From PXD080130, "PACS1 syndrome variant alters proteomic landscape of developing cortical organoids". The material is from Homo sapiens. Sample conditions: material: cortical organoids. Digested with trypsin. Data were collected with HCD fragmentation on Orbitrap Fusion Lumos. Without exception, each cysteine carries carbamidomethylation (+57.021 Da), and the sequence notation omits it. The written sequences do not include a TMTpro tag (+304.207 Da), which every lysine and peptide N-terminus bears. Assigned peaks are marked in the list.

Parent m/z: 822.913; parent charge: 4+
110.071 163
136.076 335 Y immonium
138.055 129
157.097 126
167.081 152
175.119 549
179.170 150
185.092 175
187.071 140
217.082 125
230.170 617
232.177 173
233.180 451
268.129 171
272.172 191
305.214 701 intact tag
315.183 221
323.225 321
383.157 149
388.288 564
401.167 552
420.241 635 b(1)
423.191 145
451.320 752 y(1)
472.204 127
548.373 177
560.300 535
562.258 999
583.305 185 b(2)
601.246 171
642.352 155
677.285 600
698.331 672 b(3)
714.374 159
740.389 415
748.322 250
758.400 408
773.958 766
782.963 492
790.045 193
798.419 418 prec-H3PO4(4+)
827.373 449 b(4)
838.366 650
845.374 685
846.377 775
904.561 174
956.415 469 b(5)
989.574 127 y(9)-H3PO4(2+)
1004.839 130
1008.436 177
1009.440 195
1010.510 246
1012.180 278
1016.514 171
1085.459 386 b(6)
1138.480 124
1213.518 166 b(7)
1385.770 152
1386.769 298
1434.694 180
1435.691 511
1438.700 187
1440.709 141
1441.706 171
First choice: DYDEEEQGYDS[+79.9663]EKEKK
Match probability: 0.95
Calculated mass: 3287.6229 Da
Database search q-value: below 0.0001
Source protein: Serine/arginine-rich splicing factor 11 (SRSF11, Q05519)
Protein positions: 424-439
Measured neutral mass: 3287.623 Da